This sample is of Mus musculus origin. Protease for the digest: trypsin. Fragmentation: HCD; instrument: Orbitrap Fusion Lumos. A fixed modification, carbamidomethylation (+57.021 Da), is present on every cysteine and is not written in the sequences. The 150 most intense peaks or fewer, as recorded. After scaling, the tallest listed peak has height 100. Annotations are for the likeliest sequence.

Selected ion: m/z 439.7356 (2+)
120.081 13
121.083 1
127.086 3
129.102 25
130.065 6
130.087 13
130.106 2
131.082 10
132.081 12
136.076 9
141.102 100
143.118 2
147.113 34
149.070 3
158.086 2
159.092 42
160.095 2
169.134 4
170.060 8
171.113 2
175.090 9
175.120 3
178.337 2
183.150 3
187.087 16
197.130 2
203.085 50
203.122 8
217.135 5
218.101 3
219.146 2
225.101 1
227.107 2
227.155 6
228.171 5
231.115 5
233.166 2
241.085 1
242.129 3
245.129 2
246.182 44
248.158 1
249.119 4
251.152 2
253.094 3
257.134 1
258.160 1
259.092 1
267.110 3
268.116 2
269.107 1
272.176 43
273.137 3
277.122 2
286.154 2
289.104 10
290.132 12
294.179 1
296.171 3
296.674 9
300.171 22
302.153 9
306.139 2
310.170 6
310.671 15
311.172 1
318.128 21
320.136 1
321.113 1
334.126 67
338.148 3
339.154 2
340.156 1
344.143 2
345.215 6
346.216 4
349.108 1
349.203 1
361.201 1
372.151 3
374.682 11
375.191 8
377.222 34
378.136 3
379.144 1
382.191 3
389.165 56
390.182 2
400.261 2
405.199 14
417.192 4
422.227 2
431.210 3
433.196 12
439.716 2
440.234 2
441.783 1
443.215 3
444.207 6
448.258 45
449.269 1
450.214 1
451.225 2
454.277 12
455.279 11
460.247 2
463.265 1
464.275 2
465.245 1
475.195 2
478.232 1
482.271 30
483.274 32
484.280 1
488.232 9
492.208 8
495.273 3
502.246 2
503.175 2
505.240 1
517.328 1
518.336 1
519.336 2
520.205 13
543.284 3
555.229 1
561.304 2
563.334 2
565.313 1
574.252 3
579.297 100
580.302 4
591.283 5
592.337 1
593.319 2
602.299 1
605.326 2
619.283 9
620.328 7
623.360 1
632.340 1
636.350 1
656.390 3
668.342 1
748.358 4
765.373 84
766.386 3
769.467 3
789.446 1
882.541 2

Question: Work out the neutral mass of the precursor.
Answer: Applying (m/z − 1.00728) × 2 yields 877.457 Da.

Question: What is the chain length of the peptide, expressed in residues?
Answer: The peptide has 7 residues.

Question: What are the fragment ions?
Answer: 147.11 [y1]; 246.18 [y2]; 377.22 [y3]; 448.26 [y4]; 579.30 [y5]; 765.37 [y6]; 300.17 [b2]; 431.21 [b3]; 502.25 [b4]; 129.10 [y1-H2O]; 130.09 [y1-NH3]; 228.17 [y2-H2O]; 748.36 [y6-NH3]; 374.68 [y6-NH3(2+)]; 272.18 [a2]; 302.15 [internal-AMV]; 334.13 [internal-MAM]; 389.17 [internal-WMA]; 433.20 [internal-MAMV]; 520.21 [internal-WMAM]; 159.09 [W immonium]; 130.11 [y1-H2O isotope]; 160.10 [W immonium isotope]; 580.30 [y5 isotope]

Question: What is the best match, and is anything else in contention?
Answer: IWMAMVK
Confidence: 99%

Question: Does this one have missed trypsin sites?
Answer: None.

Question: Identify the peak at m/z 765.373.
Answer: The ion y6 gives the peak at m/z 765.373; it corresponds to the last 6 residues (WMAMVK), charge 1+.

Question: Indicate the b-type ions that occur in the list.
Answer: b2, b3 and b4.

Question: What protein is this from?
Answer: Carnitine O-palmitoyltransferase 1, liver isoform (Cpt1a, P97742), residues 149 to 155.